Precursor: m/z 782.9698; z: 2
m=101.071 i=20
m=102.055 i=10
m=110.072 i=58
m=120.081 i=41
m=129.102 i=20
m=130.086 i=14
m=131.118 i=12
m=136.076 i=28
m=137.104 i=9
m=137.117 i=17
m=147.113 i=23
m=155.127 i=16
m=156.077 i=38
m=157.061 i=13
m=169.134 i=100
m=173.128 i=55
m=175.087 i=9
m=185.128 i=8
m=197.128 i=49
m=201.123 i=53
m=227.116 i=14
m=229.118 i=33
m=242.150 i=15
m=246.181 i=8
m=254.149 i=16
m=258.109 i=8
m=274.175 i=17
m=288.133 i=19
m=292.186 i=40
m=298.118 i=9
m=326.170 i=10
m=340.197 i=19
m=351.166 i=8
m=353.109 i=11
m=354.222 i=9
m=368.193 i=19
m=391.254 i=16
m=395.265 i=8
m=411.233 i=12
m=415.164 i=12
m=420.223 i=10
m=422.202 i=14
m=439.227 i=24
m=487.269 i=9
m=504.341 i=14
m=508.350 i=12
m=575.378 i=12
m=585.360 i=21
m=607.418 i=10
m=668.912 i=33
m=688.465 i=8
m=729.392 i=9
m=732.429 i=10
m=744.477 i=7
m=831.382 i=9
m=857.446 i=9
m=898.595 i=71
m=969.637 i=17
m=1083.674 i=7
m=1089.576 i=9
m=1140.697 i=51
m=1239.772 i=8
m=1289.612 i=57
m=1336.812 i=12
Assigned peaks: 155.127 y(1); 292.186 y(2); 391.254 y(3); 504.341 y(4); 575.378 y(5); 688.465 y(6); 898.595 y(8); 969.637 y(9); 1083.674 y(10); 1140.697 y(11); 1239.772 y(12); 1336.812 y(13); 668.912 y(13)++; 229.118 b(2); 326.170 b(3); 137.117 y(1)-H2O; 274.175 y(2)-H2O; 201.123 a(2); 254.149 int(PVG); 368.193 int(PVGN); 395.265 int(APLL); 439.227 int(PVGNA); 508.350 int(PLLAL); 607.418 int(PLLALV); 102.055 imm(E); 110.072 imm(H)
Peptide matches:
1. VEPVGNAPLLALVHK(+8) - 99%
Chemical formula: C66[13C]6H121N17[15N]2O19
Mass error: +1.4 ppm
Explained intensity: 44%
Cleavages seen: 12 of 14
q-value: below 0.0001
Organism: Homo sapiens
Measured neutral mass: 1563.925 Da

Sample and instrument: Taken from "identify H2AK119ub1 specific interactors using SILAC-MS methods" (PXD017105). Origin (species): Homo sapiens. Conditions of this sample: strain: HEK293T; material: nuclear extract pull-down; extract: mononucleosome pull-down, in-gel digest; bait: H2AK119ub1 mononucleosome and unmodified H2A mononucleosome mixed. The digestion used trypsin. Instrument: Q Exactive (fragmentation by HCD).